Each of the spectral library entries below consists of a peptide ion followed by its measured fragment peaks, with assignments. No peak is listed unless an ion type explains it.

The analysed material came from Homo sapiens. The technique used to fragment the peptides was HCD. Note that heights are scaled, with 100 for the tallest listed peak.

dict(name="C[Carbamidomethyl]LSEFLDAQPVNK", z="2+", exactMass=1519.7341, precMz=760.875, Mz=[101.071, 120.081, 129.102, 133.043, 147.113, 169.132, 183.113, 197.129, 201.123, 217.081, 226.118, 244.128, 246.126, 261.155, 274.121, 311.170, 343.144, 361.153, 364.148, 439.269, 440.250, 457.276, 472.184, 490.196, 568.307, 585.336, 656.370, 750.347, 751.872, 771.397, 884.482, 1031.553, 1160.596, 1247.622], rel_int=[2, 19, 12, 16, 9, 6, 7, 4, 5, 8, 6, 4, 100, 20, 28, 4, 7, 18, 8, 3, 5, 71, 8, 6, 6, 4, 10, 3, 4, 24, 22, 28, 14, 38], annotation=["imm Q", "imm F", "y1-H2O", "a1", "y1", "internal-PV-CO", "internal-LS-H2O", "internal-PV", "internal-LS", "internal-SE", "internal-QP", "y2-NH3", "a2", "y2", "b2", "internal-PVN", "b3-H2O", "b3", "internal-SEF", "y4-H2O", "y4-NH3", "y4", "b4-H2O", "b4", "y5-NH3", "y5", "y6", "b6", "parent-H2O(2+)", "y7", "y8", "y9", "y10", "y11"])
Confidence: 0.99

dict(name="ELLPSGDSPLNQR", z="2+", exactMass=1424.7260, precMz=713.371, Mz=[102.056, 157.098, 175.119, 185.093, 215.140, 225.124, 243.134, 325.187, 356.217, 357.140, 417.221, 444.174, 526.760, 535.766, 592.308, 627.358, 829.416, 886.440, 973.472, 1070.524, 1183.612, 1184.621], rel_int=[6, 9, 9, 14, 49, 10, 70, 8, 5, 11, 5, 5, 8, 97, 17, 22, 6, 22, 38, 100, 4, 6], annotation=["a1", "internal-PS-CO", "y1", "internal-PS", "a2", "b2-H2O", "b2", "internal-PLN", "b3", "internal-PSGD", "y3", "internal-PSGDS", "y10-H2O(2+)", "y10(2+)", "y11(2+)", "y5", "y7", "y8", "y9", "y10", "y11", "y11 iso1"])
Confidence: 0.99